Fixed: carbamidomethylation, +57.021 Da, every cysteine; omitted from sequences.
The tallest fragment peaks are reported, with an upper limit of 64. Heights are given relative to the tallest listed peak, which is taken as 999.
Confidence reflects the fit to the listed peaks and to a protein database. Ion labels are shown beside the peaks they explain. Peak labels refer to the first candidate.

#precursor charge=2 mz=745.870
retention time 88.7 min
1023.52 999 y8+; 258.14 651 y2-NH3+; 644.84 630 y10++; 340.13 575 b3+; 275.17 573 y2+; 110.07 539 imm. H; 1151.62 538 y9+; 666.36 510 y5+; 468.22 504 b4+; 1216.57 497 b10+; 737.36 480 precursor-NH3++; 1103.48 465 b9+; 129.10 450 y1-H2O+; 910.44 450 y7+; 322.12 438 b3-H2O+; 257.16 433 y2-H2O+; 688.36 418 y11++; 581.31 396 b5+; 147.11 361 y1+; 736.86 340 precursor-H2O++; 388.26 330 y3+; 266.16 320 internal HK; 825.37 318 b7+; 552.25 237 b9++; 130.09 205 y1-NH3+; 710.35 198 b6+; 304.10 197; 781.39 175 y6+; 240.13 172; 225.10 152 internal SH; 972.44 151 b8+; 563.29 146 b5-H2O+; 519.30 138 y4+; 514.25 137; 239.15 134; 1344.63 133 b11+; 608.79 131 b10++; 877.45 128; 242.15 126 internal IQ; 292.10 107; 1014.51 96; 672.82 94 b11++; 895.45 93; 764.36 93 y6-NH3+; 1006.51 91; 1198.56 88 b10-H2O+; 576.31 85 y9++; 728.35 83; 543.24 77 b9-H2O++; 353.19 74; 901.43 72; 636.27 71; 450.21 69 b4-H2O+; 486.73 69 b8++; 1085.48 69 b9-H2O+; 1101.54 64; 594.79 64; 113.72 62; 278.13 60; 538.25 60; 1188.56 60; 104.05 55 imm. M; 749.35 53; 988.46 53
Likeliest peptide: DSHKLEDFMIQK
ID confidence: 99%
PTMs: none | Elemental formula: C65H103N17O21S | Intensity explained: 88% | Bonds covered: 11 of 11 | Observed mass: 1489.725 Da | Residues whose order the peaks leave open: none

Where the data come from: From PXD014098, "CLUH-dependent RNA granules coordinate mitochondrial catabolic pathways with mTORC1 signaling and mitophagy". Source organism: Mus musculus. Sample details: material: primary hepatocytes; genotype: liver-specific Cluh knockout. Enzyme: trypsin. Instrument: Q Exactive, HCD.